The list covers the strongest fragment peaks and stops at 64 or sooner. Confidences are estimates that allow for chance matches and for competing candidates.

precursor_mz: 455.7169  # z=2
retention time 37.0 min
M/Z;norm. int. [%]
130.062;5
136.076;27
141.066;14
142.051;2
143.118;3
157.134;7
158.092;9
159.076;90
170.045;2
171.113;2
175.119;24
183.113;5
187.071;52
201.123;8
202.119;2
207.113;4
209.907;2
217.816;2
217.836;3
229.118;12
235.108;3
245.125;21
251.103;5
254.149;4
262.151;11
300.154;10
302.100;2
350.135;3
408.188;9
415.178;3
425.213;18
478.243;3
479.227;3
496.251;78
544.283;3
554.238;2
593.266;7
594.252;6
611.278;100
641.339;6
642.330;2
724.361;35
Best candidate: DALDAYSR (confidence 0.99)
Modified residues: none
Precursor mass error: +0.0 ppm
Share of listed intensity explained: 89%
Backbone bonds with an ion: 6 of 7
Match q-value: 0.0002
Protein: Transcriptional corepressor Cyc8 (KXV57_005783, A0A229X907)
Protein positions: 354-361
Taxon: Aspergillus fumigatus
Observed mass: 909.419 Da
Order not fixed by the main ion series: D1-A2
What each peak is: Y immonium 136.076, y1-NH3 158.092, a2 159.076, y1 175.119, b2 187.071, int. LD-CO 201.123, int. AY-CO 207.113, int. LD 229.118, int. AY 235.108, y2-NH3 245.125, int. YS 251.103, y2 262.151, b3 300.154, int. DAY 350.135, y3-NH3 408.188, b4 415.178, y3 425.213, y4-H2O 478.243, y4-NH3 479.227, y4 496.251, y5-H2O 593.266, y5-NH3 594.252, y5 611.278, y6 724.361

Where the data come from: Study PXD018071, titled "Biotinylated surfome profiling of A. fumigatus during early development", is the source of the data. Species: Aspergillus fumigatus CEA10. Sample details: strain: CEA10; extract: SDS buffer extract. The digest was prepared with trypsin. Recorded on Q Exactive HF.